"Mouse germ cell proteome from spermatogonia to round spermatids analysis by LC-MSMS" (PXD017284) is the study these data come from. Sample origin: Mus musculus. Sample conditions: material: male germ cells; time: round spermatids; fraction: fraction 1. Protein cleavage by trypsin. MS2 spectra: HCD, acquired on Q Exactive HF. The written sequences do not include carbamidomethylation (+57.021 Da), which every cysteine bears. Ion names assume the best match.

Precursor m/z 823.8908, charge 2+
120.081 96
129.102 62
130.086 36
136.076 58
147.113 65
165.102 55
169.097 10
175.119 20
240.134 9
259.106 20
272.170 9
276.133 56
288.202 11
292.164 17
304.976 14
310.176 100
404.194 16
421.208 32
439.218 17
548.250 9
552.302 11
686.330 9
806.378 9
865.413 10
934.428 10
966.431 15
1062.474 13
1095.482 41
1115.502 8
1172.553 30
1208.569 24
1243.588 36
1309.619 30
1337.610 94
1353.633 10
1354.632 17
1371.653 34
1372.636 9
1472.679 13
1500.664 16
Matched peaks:
310.176  y2
120.081  imm F
1337.610  b11
147.113  y1
129.102  y1-H2O
136.076  imm Y
276.133  b2
1095.482  b9
130.086  y1-NH3
1243.588  y10
1371.653  y11
421.208  y3-H2O
1309.619  a11
1172.553  y9
1208.569  b10
259.106  b2-NH3
1354.632  y11-NH3
439.218  y3
292.164  y2-H2O
404.194  b3
1500.664  b12
1472.679  a12
552.302  y4
1353.633  y11-H2O
548.250  b9^2
686.330  y11^2
Leading candidate: FQQAGYRDEIEYK (99%)
Calculated mass: 1645.7736 Da
Precursor mass error: -4.0 ppm
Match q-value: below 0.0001
From protein: Meiosis-expressed gene 1 protein (Meig1, Q61845)
Protein positions: 27-39
Species: Mus musculus
Measured neutral mass: 1645.767 Da
Order taken from the database: F1-Q2, G5-E9